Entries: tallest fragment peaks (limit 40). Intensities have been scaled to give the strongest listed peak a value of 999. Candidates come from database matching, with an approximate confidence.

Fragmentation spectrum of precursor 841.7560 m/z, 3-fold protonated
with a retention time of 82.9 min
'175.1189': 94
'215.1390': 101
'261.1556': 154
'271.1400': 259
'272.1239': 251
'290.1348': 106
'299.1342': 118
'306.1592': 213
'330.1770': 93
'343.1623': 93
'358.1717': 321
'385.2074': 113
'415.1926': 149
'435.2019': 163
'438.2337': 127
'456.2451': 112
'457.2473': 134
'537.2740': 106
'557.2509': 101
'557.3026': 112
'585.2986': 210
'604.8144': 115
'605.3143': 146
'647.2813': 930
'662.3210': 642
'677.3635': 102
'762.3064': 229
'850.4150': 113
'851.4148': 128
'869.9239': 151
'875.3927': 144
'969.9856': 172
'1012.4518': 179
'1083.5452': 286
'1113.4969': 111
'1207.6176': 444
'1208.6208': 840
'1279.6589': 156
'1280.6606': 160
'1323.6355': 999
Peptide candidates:
* DK(+114.04)GGISITNTVPLTHIDPDEMR - near certain
Modified residues: a diglycine remnant of ubiquitin on K2 | Monoisotopic mass: 2522.2435 Da | Error: +1.1 ppm | Matched intensity: 63% | Protein's organism: Phaffia rhodozyma | Neutral mass: 2522.246 Da
What each peak is: y1 (175.1189) | int. IT (215.1390) | y2 (306.1592) | a2 (330.1770) | b2 (358.1717) | b3 (415.1926) | y3 (435.2019) | y9^2+ (557.2509) | a5 (557.3026) | b5 (585.2986) | y5 (647.2813) | y11^2+ (662.3210) | int. PLTHID (677.3635) | y6 (762.3064) | y15^2+ (869.9239) | y7 (875.3927) | y17^2+ (969.9856) | y8 (1012.4518) | y20^2+ (1083.5452) | y9 (1113.4969) | b12-18 (1279.6589) | b12-18 M+1 (1280.6606) | y11 (1323.6355)

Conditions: Species sampled: Phaffia rhodozyma. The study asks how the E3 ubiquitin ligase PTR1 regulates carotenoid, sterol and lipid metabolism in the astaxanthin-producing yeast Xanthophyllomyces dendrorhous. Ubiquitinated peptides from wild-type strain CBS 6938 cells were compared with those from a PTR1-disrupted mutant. Conditions of this sample: strain: CBS 6938; genotype: wild type; material: cells; time: 12 h culture; extract: K-ε-GG ubiquitin remnant peptide enrichment. Protease used: trypsin. Instrument and fragmentation method: Q Exactive HF-X, HCD.